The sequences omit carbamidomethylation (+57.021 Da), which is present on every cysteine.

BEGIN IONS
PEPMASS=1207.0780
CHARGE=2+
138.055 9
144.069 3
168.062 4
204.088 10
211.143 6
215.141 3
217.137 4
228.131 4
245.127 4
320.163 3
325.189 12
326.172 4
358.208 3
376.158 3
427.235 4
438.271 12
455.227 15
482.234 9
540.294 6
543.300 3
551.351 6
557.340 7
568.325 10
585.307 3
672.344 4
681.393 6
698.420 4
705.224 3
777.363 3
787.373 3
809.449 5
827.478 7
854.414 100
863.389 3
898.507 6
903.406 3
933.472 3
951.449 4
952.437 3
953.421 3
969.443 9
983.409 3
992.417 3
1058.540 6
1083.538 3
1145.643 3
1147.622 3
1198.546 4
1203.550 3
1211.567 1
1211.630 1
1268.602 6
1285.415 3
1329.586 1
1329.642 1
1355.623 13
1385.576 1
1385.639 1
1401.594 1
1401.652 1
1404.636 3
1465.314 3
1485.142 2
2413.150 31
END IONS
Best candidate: FPLNLLEACSGEIDPQFGYSR
Est. probability: 99%
Runners-up: none
Elemental formula: C108H161N27O34S
Mass error: -0.2 ppm
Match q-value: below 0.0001
Protein match: Sodium/potassium-transporting ATPase subunit beta (ATP1B3, A0A0B8RT78)
Observed mass: 2412.141 Da
Assigned peaks: y4 (482.234); y7 (854.414); y8 (969.443); y10 (1211.567); y11 (1268.602); y12 (1355.623); b2 (245.127); b3 (358.208); b6 (698.420); b7 (827.478); b8 (898.507); b9 (1058.540); y8-H2O (951.449); b4-NH3 (455.227); b6-NH3 (681.393); b7-H2O (809.449); a2 (217.137); precursor-NH3^2 (1198.546); precursor (2413.150); internal PL (211.143); internal PLN (325.189); internal IDP (326.172); internal PLNL (438.271); internal PLNLL (551.351)

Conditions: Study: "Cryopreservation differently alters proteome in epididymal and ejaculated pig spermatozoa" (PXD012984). The biological source of the sample is Sus scrofa domesticus. The protein sample was treated with trypsin for digestion. The experiment used TripleTOF 5600 as its mass spectrometer.